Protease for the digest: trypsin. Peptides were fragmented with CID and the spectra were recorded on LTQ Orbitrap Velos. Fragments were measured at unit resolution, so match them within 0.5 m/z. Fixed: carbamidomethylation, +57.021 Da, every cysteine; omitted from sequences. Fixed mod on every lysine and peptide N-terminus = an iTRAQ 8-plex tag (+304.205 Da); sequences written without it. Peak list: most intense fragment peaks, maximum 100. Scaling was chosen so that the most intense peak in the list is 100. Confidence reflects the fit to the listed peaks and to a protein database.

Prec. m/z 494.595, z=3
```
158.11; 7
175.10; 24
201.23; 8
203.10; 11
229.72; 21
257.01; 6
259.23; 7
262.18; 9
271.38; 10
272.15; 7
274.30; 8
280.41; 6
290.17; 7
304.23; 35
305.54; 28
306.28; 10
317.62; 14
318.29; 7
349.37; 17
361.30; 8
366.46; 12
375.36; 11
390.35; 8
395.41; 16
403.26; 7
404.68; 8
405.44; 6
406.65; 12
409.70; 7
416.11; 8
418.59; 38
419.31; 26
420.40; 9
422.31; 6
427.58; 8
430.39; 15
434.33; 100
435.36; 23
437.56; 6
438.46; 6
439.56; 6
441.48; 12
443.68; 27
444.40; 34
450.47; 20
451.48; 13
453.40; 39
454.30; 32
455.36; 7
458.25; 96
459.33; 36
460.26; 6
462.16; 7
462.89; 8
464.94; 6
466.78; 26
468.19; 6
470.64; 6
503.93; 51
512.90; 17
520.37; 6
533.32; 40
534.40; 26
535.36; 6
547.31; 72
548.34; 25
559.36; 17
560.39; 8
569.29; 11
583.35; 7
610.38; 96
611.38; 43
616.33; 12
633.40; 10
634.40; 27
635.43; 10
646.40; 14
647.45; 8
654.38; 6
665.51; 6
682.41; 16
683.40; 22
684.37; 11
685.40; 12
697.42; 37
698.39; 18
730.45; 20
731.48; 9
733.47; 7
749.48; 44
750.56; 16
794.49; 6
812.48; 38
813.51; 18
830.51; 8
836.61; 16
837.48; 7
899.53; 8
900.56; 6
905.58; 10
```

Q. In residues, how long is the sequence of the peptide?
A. It has 11 residues.

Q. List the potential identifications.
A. EISDSSTPVSR, 0.99

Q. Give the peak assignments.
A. 158.11: y1-NH3, 175.10: y1, 262.18: y2, 280.41: y5(2+), 361.30: y3, 409.70: b5-H2O(2+), 418.59: b5(2+), 434.33: b1, 435.36: b1 13C, 453.40: b6-H2O(2+), 458.25: y4, 459.33: y4 13C, 468.19: y9(2+), 503.93: b7-H2O(2+), 512.90: b7(2+), 547.31: b2, 548.34: b2 13C, 559.36: y5, 560.39: y5 13C, 616.33: b3-H2O, 634.40: b3, 635.43: b3 13C, 646.40: y6, 654.38: b10(2+), 733.47: y7, 749.48: b4, 750.56: b4 13C